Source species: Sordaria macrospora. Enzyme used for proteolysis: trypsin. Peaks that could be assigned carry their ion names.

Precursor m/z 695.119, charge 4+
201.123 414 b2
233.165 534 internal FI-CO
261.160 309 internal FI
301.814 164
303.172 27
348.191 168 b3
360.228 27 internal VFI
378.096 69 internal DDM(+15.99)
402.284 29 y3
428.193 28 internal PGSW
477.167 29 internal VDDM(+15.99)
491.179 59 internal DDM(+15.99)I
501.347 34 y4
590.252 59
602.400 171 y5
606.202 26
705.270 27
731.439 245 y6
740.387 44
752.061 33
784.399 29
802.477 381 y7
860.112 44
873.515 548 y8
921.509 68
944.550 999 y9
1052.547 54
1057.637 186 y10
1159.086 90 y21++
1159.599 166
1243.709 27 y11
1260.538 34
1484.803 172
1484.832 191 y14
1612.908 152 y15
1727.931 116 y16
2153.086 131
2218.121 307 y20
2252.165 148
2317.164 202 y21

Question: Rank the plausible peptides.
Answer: {"TVFIVDDM(+15.99)IDKPGSWIAAAETVVKR": "99%"}

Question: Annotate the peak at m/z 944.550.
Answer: What appears at m/z 944.550 is y9, namely the last 9 residues (AAAETVVKR), charge 1+.

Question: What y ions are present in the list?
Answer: y3, y4, y5, y6, y7, y8, y9, y10, y11, y14, y15, y16, y20 and y21.

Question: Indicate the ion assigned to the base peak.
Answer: m/z 944.550 is y9: the last 9 residues (AAAETVVKR), charge 1+.